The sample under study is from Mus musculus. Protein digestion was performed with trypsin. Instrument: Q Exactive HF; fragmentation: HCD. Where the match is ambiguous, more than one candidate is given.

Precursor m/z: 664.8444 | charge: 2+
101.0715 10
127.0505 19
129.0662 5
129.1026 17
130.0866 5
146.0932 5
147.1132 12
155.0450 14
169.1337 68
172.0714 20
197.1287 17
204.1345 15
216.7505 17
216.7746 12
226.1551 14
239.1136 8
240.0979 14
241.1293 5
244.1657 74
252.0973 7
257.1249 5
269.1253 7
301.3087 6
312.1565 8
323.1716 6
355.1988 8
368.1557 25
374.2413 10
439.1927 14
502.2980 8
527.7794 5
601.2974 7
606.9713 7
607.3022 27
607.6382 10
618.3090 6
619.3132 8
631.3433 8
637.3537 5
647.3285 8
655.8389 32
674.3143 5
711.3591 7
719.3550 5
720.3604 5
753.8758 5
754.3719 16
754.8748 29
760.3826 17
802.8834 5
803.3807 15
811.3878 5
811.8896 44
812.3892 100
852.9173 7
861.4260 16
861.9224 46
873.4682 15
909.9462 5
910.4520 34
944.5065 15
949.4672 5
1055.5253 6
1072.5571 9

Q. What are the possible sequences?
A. QQQALEEQGLGK (confidence 0.99)

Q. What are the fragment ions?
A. [(101.07, "a1"), (129.10, "y1-H2O"), (130.09, "y1-NH3"), (147.11, "y1"), (204.13, "y2"), (239.11, "b2-H2O"), (240.10, "b2-NH3"), (257.12, "b2"), (368.16, "b3-NH3"), (374.24, "y4"), (439.19, "b4-NH3"), (502.30, "y5"), (527.78, "y10-H2O^2"), (631.34, "y6"), (655.84, "parent-H2O^2"), (760.38, "y7"), (873.47, "y8"), (944.51, "y9"), (1072.56, "y10")]

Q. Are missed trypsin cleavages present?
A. Missed cleavages: none.

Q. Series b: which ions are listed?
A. b2.

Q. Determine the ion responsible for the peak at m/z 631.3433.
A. That's y6 at m/z 631.3433, in other words the last 6 residues (EQGLGK), charge 1+.

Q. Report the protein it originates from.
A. Calmodulin-regulated spectrin-associated protein 1 (Camsap1, A2AHC3), residues 1330 to 1341.